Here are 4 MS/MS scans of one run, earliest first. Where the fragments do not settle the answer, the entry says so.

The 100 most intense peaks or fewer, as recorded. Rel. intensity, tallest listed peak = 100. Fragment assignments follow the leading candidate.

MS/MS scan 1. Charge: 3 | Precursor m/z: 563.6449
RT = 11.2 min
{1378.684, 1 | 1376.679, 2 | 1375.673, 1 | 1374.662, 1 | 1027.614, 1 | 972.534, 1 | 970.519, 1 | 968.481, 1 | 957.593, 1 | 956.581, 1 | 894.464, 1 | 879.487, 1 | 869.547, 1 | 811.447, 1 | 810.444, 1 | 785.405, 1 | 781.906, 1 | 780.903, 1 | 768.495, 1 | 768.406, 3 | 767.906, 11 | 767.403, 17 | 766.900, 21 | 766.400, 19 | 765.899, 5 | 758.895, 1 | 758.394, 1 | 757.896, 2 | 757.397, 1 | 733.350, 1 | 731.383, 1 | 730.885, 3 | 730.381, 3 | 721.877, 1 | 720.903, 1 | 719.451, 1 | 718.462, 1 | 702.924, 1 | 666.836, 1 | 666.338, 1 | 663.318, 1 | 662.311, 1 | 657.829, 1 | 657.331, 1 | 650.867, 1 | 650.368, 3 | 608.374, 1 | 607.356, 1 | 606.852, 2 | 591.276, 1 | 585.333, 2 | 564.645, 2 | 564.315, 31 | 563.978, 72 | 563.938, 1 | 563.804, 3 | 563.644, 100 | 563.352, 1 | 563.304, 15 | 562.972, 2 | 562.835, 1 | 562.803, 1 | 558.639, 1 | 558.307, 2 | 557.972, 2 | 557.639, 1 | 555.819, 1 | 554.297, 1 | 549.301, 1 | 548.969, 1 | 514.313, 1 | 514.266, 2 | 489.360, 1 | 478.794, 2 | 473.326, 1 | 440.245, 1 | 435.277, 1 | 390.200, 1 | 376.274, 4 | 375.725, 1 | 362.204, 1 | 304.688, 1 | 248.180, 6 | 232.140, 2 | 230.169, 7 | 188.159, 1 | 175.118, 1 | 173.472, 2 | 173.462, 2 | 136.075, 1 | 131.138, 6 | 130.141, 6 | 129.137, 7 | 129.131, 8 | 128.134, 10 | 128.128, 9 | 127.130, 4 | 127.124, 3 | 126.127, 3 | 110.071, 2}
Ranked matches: unknown
Precursor neutral mass: 1687.913 Da

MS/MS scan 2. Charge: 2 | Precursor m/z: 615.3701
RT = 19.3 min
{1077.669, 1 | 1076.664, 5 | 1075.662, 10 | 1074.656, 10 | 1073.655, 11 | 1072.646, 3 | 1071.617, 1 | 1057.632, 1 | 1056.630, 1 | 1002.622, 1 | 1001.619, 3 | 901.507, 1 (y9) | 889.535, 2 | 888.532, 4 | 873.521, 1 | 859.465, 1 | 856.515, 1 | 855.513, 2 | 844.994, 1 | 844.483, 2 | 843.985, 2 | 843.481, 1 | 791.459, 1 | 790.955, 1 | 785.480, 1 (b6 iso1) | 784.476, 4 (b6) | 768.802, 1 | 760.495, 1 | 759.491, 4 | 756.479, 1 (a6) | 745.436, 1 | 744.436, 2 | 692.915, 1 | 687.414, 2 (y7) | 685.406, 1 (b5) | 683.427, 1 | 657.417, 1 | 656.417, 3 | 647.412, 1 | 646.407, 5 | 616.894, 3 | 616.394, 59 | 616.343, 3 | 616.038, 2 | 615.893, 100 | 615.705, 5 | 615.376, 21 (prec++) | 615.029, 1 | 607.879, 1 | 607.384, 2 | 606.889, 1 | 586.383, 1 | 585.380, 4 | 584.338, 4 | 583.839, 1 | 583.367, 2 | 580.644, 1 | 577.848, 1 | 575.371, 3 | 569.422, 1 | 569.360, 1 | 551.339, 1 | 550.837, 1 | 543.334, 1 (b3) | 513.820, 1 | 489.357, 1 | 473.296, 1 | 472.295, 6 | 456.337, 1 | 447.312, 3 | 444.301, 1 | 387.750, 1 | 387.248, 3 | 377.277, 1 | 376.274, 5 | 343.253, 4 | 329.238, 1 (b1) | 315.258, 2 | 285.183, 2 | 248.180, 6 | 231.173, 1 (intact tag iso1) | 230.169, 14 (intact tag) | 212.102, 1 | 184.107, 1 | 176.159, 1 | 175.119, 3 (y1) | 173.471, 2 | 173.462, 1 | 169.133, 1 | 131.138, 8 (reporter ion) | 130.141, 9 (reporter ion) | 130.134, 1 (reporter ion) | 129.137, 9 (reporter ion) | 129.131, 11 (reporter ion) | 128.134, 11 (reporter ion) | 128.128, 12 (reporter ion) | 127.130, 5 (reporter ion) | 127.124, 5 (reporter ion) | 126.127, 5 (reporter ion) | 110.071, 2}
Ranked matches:
- [+229.1629]-VVDAAVTIGR (doubtful, 35%)
- something unlisted (leaning, 65%)
Precursor neutral mass: 1228.726 Da

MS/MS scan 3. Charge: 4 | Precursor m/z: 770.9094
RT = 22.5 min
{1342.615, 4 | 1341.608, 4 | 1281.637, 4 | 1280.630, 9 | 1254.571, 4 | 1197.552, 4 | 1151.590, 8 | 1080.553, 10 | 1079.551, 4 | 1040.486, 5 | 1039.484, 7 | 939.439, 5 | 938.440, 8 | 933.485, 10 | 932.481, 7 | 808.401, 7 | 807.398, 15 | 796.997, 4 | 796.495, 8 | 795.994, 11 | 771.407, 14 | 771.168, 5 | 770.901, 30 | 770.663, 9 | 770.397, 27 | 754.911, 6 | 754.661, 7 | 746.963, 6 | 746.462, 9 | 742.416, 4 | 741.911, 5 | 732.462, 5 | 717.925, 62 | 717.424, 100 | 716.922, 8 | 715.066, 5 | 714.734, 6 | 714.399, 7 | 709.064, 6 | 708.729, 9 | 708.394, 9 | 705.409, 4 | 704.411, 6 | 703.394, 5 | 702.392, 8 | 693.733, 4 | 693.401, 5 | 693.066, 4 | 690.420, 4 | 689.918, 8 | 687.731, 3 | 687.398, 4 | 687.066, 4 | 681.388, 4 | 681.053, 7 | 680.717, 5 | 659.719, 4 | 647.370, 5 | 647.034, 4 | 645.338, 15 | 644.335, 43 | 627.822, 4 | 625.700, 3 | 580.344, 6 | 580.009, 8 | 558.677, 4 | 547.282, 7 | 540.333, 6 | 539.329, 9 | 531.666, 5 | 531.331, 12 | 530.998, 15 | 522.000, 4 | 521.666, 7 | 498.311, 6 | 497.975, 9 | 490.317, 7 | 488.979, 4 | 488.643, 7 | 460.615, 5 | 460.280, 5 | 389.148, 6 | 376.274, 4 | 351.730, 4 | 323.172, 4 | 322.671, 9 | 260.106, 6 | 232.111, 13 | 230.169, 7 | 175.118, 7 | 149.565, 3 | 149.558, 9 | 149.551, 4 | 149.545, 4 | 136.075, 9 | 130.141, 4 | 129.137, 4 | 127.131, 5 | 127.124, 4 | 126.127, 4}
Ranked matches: unassigned
Precursor neutral mass: 3079.608 Da

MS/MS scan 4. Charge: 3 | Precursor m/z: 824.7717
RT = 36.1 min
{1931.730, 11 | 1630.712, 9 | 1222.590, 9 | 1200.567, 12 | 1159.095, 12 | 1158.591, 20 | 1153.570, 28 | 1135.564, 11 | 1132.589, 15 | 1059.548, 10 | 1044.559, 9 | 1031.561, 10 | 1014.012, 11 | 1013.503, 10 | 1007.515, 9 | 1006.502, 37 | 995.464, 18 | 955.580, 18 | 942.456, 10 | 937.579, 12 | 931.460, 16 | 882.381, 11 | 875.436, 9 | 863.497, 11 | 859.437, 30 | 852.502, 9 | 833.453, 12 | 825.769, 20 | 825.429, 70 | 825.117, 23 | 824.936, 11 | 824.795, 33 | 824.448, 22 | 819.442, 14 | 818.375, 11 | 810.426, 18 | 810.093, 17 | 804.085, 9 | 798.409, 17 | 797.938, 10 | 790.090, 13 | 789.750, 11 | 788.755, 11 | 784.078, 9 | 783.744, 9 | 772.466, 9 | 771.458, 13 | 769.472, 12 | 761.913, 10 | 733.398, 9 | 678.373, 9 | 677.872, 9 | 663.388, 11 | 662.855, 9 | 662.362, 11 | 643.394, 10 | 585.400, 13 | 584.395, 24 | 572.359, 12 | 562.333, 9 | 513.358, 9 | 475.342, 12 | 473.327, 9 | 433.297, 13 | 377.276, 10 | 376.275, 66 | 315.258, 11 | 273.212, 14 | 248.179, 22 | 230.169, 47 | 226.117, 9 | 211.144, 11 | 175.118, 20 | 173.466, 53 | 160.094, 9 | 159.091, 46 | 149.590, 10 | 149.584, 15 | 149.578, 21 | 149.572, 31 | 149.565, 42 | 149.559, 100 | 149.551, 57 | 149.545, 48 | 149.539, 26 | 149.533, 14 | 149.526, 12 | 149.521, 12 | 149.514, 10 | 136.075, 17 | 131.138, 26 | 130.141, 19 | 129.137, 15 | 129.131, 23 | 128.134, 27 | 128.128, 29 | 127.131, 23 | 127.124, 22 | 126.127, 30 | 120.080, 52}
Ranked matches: no confident match
Precursor neutral mass: 2471.293 Da

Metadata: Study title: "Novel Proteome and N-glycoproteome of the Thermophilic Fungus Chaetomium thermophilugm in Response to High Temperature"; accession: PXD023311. Sample source (organism): Thermochaetoides thermophila. Sample conditions: strain: CGMCC 3.17990; material: mycelium; medium: CCM medium; time: 3 days growth; temperature: 30, 50 and 55 °C mixed in one TMT set; fraction: 9. Protease: trypsin. How were the spectra acquired? On Q Exactive Plus, using HCD.